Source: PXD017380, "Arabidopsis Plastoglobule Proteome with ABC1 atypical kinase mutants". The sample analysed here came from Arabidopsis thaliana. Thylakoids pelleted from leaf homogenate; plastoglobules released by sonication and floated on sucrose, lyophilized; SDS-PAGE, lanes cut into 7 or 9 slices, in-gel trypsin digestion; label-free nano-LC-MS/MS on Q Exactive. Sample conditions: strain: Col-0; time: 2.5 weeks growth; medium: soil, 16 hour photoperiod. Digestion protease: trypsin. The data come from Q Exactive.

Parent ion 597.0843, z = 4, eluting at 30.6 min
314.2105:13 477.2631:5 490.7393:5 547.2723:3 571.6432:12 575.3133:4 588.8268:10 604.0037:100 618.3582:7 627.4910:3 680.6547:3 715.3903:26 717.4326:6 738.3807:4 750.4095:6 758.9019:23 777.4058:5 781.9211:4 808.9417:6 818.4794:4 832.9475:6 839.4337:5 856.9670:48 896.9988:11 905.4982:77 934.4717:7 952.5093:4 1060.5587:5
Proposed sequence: SILYVPPVSPSGKDDIVNQKTK, fairly confident, 90%
Mods: none
Formula: C107H177N27O34
Monoisotopic mass: 2384.2951 Da
Precursor mass error: +5.4 ppm
Explained intensity: 78%
Backbone bonds with an ion: 9 of 21
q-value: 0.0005
Observed mass: 2384.308 Da
Stretches of unproven order: S1-L3, P7-V8, P10-K13, D14-I16, N18-K22
Fragment assignments: {"314.2105": "b3", "477.2631": "b4", "571.6432": "y16^3", "604.0037": "y17^3", "618.3582": "y5", "715.3903": "y13^2", "717.4326": "y6", "758.9019": "y14^2", "856.9670": "y16^2", "905.4982": "y17^2", "1060.5587": "y9"}